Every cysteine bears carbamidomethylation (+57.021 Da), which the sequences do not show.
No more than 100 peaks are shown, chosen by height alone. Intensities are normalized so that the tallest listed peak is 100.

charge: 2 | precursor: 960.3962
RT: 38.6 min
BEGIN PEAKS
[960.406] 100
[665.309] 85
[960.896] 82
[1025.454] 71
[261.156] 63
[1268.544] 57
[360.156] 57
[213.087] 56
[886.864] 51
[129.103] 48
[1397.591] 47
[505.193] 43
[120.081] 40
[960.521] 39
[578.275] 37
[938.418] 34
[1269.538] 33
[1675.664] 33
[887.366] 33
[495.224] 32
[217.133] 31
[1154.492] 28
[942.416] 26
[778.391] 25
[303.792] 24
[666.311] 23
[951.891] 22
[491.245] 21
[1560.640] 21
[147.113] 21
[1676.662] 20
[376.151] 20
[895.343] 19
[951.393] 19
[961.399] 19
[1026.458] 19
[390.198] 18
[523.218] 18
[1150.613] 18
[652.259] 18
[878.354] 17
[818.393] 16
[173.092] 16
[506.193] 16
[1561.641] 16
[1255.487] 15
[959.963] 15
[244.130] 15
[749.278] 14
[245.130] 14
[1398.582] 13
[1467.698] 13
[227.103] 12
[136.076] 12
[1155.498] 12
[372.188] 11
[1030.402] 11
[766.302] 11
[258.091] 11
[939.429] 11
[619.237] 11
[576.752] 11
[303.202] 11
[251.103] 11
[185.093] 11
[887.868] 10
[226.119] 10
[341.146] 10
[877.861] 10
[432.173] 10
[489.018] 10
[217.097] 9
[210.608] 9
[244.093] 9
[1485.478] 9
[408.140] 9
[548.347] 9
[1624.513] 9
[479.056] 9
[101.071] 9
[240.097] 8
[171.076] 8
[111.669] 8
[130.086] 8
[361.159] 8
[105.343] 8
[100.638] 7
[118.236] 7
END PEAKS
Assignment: FPDYENESCISSTENK - 0.90
Formula: C80H118N20O33S
Calculated monoisotopic mass: 1918.7891 Da
Bonds covered: 15 of 15
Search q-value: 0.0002
From protein: Uncharacterized protein LOC116301887 (LOC116301887, A0A6P8IJK5)
Location: 784-799
Residues whose order the peaks leave open: none
Fragment annotation:
147.113	y1
261.156	y2
390.198	y3
491.245	y4
578.275	y5
665.309	y6
778.391	y7
938.418	y8
1025.454	y9
1154.492	y10
1268.544	y11
1397.591	y12
1560.640	y13
1675.664	y14
886.864	y15^2
245.130	b2
360.156	b3
523.218	b4
652.259	b5
766.302	b6
895.343	b7
1255.487	b10
129.103	y1-18
130.086	y1-17
244.130	y2-17
372.188	y3-18
877.861	y15-18^2
878.354	y15-17^2
749.278	b6-17
217.133	a2
495.224	a4
951.393	p-18^2
960.406	p^2
185.093	int(PD-28)
213.087	int(PD)
244.093	int(EN)
376.151	int(PDY)
408.140	int(DYE)
432.173	int(STEN)
505.193	int(PDYE)
619.237	int(PDYEN)
120.081	immonium F
136.076	immonium Y
361.159	b3 isotope
506.193	int(PDYE) isotope
666.311	y6 isotope
887.366	y15^2 isotope
887.868	y15^2 2nd isotope
939.429	y8 isotope
951.891	p-18^2 isotope
1026.458	y9 isotope
1155.498	y10 isotope
1269.538	y11 isotope
1398.582	y12 isotope
1561.641	y13 isotope
1676.662	y14 isotope

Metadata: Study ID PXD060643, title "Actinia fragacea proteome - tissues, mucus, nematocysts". Sampled organism(s): Actinia fragacea. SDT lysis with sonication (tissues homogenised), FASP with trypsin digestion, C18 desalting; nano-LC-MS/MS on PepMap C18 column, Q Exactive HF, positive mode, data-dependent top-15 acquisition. Sample details: extract: SDT buffer protein extract, trypsin digest. Proteins were subjected to digestion with trypsin. Setup: Q Exactive HF, HCD.